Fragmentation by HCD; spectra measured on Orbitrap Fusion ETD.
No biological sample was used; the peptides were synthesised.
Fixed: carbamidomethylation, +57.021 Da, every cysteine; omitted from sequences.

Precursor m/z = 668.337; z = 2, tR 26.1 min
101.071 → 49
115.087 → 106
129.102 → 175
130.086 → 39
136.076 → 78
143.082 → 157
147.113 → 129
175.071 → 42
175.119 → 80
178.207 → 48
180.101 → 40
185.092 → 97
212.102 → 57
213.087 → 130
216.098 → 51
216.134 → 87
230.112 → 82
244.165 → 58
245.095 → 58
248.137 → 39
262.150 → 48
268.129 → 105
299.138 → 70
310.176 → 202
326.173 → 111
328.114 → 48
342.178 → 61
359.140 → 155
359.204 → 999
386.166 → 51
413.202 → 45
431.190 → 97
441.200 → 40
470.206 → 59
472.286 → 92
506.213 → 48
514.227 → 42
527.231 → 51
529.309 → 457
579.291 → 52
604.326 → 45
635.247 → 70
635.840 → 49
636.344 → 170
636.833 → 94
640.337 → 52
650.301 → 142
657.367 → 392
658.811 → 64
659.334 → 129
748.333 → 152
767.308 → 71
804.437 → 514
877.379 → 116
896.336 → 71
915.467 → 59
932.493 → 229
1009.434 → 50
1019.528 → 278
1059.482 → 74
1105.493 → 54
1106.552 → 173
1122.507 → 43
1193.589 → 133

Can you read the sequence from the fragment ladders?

The precursor has m/z 668.337 and charge 2+, which gives a neutral mass of 1334.659 Da.

y series, read from the C-terminus, starting from water plus a proton (19.018):
y1 175.119: +156.101 = R
y2 262.150: +87.031 = S
y3 359.204: +97.054 = P
y4 472.286: +113.082 = L/I
y5 529.309: +57.023 = G
y6 657.367: +128.058 = Q
y7 804.437: +147.070 = F
y8 932.493: +128.056 = Q
y9 1019.528: +87.035 = S
y10 1106.552: +87.024 = S
y11 1193.589: +87.037 = S
Between the last y ion and the whole peptide (MH+): 142.08 = maybe A + A

b series (read from the N-terminus; start 1.007, a proton):
b2 143.082: +142.075 = maybe A + A
b3 230.112: +87.030 = S

Partial sequence: {142.075}SSSQFQGLPSR. L is written for L/I.

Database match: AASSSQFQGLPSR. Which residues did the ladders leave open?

- AA: calculated 142.074, observed 142.075
Its calculated mass is 1334.658 Da, and the precursor gives 1334.659.

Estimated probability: 0.99
Peaks accounted for: 101.071 [imm Q], 115.087 [a2], 143.082 [b2], 175.071 [internal SS], 175.119 [y1], 185.092 [internal PS], 212.102 [b3-H2O], 216.098 [internal SQ], 230.112 [b3], 262.150 [y2], 299.138 [b4-H2O], 342.178 [y3-NH3], 359.204 [y3], 386.166 [b5-H2O], 472.286 [y4], 514.227 [b6-H2O], 529.309 [y5], 640.337 [y6-NH3], 657.367 [y6], 659.334 [p-H2O++], 804.437 [y7], 915.467 [y8-NH3], 932.493 [y8], 1019.528 [y9], 1106.552 [y10], 1193.589 [y11]